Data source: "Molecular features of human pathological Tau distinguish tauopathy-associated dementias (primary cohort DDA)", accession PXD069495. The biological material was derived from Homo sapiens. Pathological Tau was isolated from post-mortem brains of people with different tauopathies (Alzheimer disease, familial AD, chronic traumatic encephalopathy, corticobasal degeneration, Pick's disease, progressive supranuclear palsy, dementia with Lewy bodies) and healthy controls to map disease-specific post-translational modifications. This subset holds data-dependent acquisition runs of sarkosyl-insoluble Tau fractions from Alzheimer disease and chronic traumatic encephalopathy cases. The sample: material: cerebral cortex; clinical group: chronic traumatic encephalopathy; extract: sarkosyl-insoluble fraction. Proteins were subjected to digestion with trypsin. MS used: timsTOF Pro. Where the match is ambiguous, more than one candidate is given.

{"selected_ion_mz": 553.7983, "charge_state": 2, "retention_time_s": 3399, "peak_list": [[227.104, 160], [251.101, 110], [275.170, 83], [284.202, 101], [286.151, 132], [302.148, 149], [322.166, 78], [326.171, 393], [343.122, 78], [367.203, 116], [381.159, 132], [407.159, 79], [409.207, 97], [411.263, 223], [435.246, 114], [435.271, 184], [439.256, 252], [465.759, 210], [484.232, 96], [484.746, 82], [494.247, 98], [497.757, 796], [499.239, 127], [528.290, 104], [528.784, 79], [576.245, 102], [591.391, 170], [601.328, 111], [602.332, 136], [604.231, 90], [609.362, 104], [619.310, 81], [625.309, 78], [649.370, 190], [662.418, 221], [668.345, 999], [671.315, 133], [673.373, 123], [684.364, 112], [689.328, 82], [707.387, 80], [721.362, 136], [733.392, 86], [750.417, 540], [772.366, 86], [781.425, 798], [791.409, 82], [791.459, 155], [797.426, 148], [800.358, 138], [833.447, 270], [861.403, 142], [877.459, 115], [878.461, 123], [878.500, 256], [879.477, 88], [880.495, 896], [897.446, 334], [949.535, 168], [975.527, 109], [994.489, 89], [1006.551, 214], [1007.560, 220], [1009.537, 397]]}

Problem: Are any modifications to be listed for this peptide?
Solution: No, nothing to report.

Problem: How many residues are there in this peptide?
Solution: A total of 10 residues.

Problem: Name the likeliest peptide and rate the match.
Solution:
#1 PEVILGMGYK (prob. 99%)

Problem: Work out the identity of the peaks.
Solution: 227.104 [b2], 326.171 [b3], 367.203 [y3], 411.263 [a4], 439.256 [b4], 609.362 [b6], 668.345 [y6], 781.425 [y7], 797.426 [b8], 880.495 [y8], 1009.537 [y9]

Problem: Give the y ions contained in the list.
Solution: y3, y6, y7, y8 and y9.